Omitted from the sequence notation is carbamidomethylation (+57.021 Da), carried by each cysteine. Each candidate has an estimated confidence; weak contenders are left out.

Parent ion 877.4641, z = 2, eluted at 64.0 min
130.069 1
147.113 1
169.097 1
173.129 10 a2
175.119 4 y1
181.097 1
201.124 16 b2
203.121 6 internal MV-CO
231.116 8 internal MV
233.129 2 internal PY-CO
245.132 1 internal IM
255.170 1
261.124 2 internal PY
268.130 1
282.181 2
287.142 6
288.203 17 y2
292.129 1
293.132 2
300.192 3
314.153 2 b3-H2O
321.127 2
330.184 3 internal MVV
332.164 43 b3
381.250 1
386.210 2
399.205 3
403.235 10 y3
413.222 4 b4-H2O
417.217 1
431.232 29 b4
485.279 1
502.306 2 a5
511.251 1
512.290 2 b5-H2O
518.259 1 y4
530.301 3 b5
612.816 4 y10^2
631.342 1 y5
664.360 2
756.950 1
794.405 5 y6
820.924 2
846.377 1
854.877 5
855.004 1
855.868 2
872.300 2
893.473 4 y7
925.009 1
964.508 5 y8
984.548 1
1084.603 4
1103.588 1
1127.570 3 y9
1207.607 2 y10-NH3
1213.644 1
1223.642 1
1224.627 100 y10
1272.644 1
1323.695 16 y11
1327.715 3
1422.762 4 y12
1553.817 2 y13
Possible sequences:
1) SIMVVPYAVYLN(+0.98)DIR 99%
Modifications: deamidation on N12 | Monoisotopic mass: 1752.9120 Da | Matched intensity: 83% | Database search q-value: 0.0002

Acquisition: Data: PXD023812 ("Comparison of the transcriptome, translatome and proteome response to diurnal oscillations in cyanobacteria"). Sampled organism(s): Synechocystis sp. PCC 6803 substr. GT-I. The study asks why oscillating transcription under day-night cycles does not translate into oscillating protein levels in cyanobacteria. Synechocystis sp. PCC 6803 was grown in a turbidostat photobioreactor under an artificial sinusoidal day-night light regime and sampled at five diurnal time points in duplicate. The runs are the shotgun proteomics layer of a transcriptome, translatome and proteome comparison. Conditions of this sample: strain: PCC 6803 substrain GT-I; material: cells; medium: BG-11; setting: turbidostat photobioreactor, artificial day-night light regime, 7% CO2. Proteolytic enzyme: trypsin. The spectra come from Q Exactive HF, and fragmentation was by HCD.